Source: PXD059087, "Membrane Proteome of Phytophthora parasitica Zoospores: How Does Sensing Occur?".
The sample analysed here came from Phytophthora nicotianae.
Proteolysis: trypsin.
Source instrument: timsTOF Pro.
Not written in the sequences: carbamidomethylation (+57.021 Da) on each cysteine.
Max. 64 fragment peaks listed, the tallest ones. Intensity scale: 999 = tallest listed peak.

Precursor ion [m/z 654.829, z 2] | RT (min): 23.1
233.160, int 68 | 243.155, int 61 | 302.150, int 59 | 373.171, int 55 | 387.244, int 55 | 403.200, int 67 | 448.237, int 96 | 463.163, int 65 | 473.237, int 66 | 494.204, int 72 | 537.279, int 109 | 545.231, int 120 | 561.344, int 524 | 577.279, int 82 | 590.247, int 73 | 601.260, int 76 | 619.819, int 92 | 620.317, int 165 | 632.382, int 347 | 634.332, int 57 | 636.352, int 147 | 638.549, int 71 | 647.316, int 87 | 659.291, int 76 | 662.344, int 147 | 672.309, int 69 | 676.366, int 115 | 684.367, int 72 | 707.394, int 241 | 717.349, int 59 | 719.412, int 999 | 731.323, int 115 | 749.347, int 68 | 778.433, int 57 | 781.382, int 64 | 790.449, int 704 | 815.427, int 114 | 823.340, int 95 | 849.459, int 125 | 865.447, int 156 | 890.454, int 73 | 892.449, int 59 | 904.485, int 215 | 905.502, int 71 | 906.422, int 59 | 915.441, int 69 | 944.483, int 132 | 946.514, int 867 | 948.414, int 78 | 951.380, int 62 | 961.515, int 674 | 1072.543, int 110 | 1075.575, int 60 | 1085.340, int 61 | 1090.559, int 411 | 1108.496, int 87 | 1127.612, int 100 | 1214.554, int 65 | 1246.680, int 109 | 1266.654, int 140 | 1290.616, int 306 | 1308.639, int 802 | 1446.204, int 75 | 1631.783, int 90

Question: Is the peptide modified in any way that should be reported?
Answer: No, none to report.

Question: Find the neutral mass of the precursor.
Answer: 1307.643 Da. Working: subtract the proton mass 1.00728 from the m/z, then multiply by 2.

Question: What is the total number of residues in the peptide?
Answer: Its length is 13 residues.

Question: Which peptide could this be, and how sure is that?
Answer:
  AFEGNASAPGFIK, probability 0.90

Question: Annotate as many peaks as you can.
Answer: internal PGF 302.150, y5 561.344, y6 632.382, y7 719.412, y8 790.449, y9 904.485, y10-NH3 944.483, y10 961.515, y11-H2O 1072.543, y11 1090.559

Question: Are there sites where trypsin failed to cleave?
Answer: None present.